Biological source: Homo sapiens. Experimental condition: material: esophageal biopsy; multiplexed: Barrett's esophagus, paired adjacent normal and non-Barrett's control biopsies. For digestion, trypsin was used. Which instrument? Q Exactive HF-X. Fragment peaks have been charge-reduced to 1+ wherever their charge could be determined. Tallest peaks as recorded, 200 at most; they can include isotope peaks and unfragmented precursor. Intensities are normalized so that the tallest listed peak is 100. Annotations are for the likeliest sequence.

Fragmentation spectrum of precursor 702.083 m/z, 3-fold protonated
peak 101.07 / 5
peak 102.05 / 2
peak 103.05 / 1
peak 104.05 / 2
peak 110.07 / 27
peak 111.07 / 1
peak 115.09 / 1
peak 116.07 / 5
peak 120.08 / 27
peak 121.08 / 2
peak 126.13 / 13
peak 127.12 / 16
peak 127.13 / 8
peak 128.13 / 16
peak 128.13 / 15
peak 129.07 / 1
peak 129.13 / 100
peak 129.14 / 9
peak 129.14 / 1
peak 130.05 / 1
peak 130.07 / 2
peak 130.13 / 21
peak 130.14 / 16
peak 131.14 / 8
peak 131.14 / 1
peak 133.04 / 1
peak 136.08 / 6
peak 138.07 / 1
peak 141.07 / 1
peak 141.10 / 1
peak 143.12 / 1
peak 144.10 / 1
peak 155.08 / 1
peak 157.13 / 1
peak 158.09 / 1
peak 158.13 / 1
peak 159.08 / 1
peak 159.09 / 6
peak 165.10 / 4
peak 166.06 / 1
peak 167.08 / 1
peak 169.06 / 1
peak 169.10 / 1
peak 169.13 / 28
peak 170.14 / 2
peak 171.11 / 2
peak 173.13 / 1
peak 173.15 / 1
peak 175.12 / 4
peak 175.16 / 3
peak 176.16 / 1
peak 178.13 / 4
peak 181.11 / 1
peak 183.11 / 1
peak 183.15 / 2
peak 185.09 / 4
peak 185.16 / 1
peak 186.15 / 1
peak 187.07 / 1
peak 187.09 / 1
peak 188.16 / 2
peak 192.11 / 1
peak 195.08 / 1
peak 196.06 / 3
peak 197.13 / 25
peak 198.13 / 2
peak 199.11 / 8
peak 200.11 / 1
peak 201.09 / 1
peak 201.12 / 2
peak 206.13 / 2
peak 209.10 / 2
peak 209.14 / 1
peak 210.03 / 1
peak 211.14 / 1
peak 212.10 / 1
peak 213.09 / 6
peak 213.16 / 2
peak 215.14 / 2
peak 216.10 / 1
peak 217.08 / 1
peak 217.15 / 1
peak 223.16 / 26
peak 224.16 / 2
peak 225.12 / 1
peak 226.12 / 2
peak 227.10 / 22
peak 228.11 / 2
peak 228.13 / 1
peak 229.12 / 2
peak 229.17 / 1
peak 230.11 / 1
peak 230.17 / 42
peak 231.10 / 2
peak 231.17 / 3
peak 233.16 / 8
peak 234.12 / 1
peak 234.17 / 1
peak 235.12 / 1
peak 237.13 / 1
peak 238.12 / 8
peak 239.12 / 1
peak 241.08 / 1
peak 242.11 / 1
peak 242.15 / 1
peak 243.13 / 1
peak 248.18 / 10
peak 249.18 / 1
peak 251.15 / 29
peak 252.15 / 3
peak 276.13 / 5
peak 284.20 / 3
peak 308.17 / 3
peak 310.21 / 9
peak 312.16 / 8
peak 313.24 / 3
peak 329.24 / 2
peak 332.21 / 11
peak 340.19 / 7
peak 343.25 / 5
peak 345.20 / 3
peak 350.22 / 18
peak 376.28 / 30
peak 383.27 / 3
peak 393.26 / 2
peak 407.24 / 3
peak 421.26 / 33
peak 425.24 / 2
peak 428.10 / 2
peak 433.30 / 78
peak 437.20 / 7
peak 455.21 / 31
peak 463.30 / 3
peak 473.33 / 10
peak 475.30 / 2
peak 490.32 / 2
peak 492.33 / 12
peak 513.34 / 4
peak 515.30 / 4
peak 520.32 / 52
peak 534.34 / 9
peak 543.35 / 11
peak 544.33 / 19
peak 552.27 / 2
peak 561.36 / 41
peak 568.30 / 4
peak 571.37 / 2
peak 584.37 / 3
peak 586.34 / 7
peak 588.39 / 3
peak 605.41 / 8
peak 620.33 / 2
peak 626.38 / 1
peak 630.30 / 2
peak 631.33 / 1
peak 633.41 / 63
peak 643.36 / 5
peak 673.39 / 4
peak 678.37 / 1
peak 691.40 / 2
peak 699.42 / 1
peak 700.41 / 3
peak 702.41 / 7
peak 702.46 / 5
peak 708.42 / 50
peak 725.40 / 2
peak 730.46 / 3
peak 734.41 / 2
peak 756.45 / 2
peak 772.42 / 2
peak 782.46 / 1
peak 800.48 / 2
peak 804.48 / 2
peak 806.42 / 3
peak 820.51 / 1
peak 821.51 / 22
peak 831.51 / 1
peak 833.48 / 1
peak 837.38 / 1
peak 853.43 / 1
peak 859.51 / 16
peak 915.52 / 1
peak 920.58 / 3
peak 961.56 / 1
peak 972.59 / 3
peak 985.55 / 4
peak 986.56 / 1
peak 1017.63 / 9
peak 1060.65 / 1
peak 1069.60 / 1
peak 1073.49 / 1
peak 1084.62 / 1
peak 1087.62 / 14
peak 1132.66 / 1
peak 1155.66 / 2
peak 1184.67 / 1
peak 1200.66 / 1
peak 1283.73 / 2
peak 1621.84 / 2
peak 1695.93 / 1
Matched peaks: 129.13 -> tag reporter; 433.30 -> y2; 633.41 -> b6; 520.32 -> b5; 708.42 -> y4; 230.17 -> whole tag; 561.36 -> y3; 421.26 -> b4; 455.21 -> PEID internal; 376.28 -> y1; 251.15 -> b2; 169.13 -> PV-28 internal; 120.08 -> imm(F); 110.07 -> imm(H); 223.16 -> a2; 197.13 -> PV internal; 821.51 -> y5; 227.10 -> PE internal; 130.13 -> tag reporter; 544.33 -> y3-17; 350.22 -> b3; 127.12 -> tag reporter; 859.51 -> b8; 130.14 -> tag reporter; 128.13 -> tag reporter; 128.13 -> tag reporter; 1087.62 -> b10; 126.13 -> tag reporter; 492.33 -> a5; 332.21 -> b3-18; 543.35 -> y3-18; 1017.63 -> y7; 310.21 -> VLP internal; 129.14 -> tag reporter; 605.41 -> a6; 199.11 -> PE-28 internal; 131.14 -> tag reporter; 127.13 -> tag reporter; 312.16 -> DPV internal; 340.19 -> LPE internal; 213.09 -> DP internal; 101.07 -> imm(Q); 276.13 -> FQ internal; 185.09 -> DP-28 internal; 284.20 -> IVA internal; 920.58 -> y6; 383.27 -> IVAV internal; 252.15 -> b2 iso1; 231.17 -> whole tag iso1; 972.59 -> b9; 730.46 -> b7; 171.11 -> VA internal; 102.05 -> imm(E); 229.12 -> ID internal; 121.08 -> imm(F) iso1; 213.16 -> IV internal; 393.26 -> a4; 224.16 -> a2 iso1; 425.24 -> IDPV internal; 215.14 -> EI-28 internal; 198.13 -> PV internal iso1; 552.27 -> PEIDP internal; 228.11 -> PE internal iso1; 1283.73 -> b12; 804.48 -> y5-17; 201.12 -> ID-28 internal; 170.14 -> PV-28 internal iso1; 691.40 -> y4-17; 183.15 -> LP-28 internal; 211.14 -> LP internal; 1069.60 -> b10-18; 185.16 -> IV-28 internal; 1132.66 -> y8; 1184.67 -> b11; 111.07 -> imm(H) iso1; 217.15 -> y2^2+; 243.13 -> EI internal; 129.14 -> tag reporter; 143.12 -> VA-28 internal; 225.12 -> EI-18 internal; 831.51 -> a8; 200.11 -> PE-28 internal iso1; 131.14 -> tag reporter
Candidate: HIVAVLPEIDPVLFQGK(+229.16)
ID confidence: 99%
Molecular formula: C97[13C]4H163N22[15N]O25
Monoisotopic mass: 2103.2295 Da
Backbone bonds with an ion: 15 of 16
From protein: N-acetyl-D-glucosamine kinase (NAGK, Q9UJ70)
Organism: Homo sapiens
Residues the ladder does not order: H1-I2